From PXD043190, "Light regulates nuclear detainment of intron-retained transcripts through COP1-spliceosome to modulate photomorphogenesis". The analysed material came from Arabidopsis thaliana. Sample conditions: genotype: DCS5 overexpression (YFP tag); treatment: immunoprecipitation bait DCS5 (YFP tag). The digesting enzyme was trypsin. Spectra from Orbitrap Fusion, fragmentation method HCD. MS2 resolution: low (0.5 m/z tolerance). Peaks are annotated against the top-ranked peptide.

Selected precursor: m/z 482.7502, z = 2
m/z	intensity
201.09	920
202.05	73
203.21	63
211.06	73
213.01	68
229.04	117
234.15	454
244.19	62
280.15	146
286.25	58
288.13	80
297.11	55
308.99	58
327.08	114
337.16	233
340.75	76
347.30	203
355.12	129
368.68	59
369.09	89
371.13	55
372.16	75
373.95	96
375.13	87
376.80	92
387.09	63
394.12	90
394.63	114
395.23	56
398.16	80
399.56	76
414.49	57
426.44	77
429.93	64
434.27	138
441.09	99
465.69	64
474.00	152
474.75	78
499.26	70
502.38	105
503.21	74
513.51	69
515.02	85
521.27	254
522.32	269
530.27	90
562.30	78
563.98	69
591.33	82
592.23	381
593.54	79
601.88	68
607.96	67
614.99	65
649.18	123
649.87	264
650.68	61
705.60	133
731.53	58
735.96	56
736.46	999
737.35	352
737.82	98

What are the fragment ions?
{"201.09": "a2", "211.06": "b2-H2O", "229.04": "b2", "234.15": "y2", "288.13": "a3", "347.30": "y3", "355.12": "b4-H2O", "434.27": "y4", "474.00": "precursor-H2O²⁺", "521.27": "y5", "592.23": "y6", "649.18": "y7", "731.53": "b8", "736.46": "y8", "737.35": "y8 iso1"}

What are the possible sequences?
#1 EVSGASSLSK (firm)

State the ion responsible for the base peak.
The peak at m/z 736.46 is the ion y8, which here means the last 8 residues (SGASSLSK), charge 1+.

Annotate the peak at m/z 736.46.
The identity of the m/z 736.46 peak is y8: the last 8 residues (SGASSLSK), charge 1+.

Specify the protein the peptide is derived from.
Probable disease resistance protein At5g45510 (At5g45510, Q8VZC7), residues 682 to 691.